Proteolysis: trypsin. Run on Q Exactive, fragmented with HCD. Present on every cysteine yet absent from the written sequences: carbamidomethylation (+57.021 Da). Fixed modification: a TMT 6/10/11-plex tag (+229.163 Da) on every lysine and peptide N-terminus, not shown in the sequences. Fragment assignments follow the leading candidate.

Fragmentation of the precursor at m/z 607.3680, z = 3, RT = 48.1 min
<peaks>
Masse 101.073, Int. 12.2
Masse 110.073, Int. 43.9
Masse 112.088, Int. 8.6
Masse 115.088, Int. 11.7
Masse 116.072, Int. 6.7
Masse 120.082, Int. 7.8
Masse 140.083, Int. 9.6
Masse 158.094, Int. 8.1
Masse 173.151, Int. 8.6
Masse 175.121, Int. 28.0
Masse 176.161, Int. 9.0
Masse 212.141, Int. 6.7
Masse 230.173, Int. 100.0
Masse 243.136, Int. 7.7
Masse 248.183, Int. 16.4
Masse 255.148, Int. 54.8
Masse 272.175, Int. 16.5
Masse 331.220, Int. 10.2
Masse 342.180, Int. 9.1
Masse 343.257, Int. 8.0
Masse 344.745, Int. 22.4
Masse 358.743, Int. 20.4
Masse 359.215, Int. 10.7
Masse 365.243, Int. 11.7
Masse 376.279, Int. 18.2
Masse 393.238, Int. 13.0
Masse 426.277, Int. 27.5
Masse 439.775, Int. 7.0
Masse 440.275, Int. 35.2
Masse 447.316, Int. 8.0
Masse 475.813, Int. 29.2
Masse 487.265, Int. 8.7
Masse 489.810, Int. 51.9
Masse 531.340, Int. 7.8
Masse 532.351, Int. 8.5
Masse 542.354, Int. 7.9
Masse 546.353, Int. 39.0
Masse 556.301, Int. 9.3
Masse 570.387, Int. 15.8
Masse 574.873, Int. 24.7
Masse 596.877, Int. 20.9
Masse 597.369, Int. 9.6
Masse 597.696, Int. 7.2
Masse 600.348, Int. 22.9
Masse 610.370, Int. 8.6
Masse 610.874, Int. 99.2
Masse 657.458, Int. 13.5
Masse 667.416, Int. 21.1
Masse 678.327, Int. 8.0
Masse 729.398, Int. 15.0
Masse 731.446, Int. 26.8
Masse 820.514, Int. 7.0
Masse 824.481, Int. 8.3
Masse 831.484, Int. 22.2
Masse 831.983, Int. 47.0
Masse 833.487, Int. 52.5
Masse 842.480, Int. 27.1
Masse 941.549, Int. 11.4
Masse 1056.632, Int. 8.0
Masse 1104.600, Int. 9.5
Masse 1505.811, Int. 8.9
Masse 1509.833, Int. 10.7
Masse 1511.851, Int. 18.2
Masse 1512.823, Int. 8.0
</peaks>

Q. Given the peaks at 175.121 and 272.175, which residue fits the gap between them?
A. Peak-to-peak difference 97.054; matches proline (P), residue mass 97.053.

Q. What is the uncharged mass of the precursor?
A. First m/z − 1.00728, then × 3: 1819.082 Da.

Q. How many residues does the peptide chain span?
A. 11 residues long.

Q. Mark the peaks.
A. 175.121 (y1 +R) | 272.175 (y2 +P) | 487.265 (y4 +QS) | 600.348 (y5 +L) | 729.398 (y6 +E) | 842.480 (y7 +L) | 941.549 (y8 +V) | 359.215 (b1 +E) | 358.743 (b2²⁺ +K) | 440.275 (b3²⁺ +Y) | 489.810 (b4²⁺ +V) | 546.353 (b5²⁺ +L) | 610.874 (b6²⁺ +E) | 667.416 (b7²⁺ +L) | 731.446 (b8²⁺ +Q) | 158.094 (y1-NH3) | 255.148 (y2-NH3) | 342.180 (y3-NH3) | 331.220 (a1) | 243.136 (internal LE) | 101.073 (Q immonium) | 112.088 (R-NH3 immonium) | 230.173 (whole tag)

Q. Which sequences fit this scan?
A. EKYVLELQSPR - firm, 99%